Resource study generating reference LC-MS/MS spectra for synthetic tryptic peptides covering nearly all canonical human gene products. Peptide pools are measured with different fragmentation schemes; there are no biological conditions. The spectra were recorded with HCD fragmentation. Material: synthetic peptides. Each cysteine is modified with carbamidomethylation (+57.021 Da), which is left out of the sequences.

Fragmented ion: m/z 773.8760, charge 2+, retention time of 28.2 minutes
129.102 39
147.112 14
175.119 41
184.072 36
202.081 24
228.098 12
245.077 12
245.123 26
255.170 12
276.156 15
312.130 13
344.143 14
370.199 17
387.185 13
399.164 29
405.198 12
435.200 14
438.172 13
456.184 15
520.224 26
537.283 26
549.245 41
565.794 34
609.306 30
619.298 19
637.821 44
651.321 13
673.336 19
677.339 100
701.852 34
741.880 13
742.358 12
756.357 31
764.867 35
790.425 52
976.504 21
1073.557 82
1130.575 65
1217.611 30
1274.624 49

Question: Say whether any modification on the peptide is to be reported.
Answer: No modifications to list.

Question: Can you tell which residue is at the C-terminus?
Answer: R = arginine.

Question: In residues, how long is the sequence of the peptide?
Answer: 15 residues.

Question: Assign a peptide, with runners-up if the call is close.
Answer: {"GSGAGSGPWIKNMER": 0.99}

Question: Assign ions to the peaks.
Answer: 175.119 = y1; 184.072 = b3-H2O; 202.081 = b3; 312.130 = b5-H2O; 399.164 = b6-H2O; 435.200 = y3; 456.184 = b7-H2O; 537.283 = y8++; 549.245 = y4; 565.794 = y9++; 609.306 = y10++; 637.821 = y11++; 673.336 = y12++; 677.339 = y5; 701.852 = y13++; 764.867 = prec-H2O++; 790.425 = y6; 976.504 = y7; 1073.557 = y8; 1130.575 = y9; 1217.611 = y10; 1274.624 = y11

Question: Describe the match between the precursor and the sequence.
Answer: The theoretical value, m/z 773.8752, yields a relative error of +1.1 ppm.

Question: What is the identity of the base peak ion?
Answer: Ion: y5. m/z: 677.339. Corresponds to the last 5 residues (KNMER), charge 1+.